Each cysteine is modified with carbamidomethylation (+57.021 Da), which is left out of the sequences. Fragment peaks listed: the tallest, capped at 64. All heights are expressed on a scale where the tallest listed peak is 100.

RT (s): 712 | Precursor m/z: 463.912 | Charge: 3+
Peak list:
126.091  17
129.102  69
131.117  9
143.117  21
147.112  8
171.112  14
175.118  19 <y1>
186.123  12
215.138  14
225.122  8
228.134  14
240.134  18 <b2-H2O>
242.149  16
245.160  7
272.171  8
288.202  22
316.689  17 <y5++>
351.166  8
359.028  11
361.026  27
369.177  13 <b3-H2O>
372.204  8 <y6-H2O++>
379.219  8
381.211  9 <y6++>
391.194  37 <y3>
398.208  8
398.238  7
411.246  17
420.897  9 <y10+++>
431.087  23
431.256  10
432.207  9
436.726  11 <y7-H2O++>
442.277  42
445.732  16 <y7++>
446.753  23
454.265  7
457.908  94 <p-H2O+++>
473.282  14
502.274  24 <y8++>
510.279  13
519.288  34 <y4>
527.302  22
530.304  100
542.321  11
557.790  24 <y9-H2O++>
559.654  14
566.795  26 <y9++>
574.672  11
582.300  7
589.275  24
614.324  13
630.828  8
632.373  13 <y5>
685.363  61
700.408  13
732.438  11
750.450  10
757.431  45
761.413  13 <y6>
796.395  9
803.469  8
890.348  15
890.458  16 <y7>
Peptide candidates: {"EKEIEELKSER": 0.99}
Mods: none
Molecular formula: C58H100N16O23
Calculated monoisotopic mass: 1388.7147 Da
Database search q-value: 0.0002
From protein: Male-specific lethal 1 homolog (MSL1, Q68DK7)
Location: 244-254
Protein's organism: Homo sapiens
Order not shown by the fragments: S9-E10

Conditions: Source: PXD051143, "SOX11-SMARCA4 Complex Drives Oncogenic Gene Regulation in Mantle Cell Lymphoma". Taxon: Homo sapiens. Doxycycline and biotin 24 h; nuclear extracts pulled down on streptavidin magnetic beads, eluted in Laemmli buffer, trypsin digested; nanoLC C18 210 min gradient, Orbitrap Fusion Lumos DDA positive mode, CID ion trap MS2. Sample details: strain: JVM2; material: nuclear protein extract; genotype: BioID2-SOX11 fusion; treatment: doxycycline 0.1 ug/mL and biotin 50 uM; time: 24 h; extract: streptavidin pull-down of biotinylated proteins. The digesting enzyme was trypsin. Acquired on Orbitrap Fusion Lumos with HCD.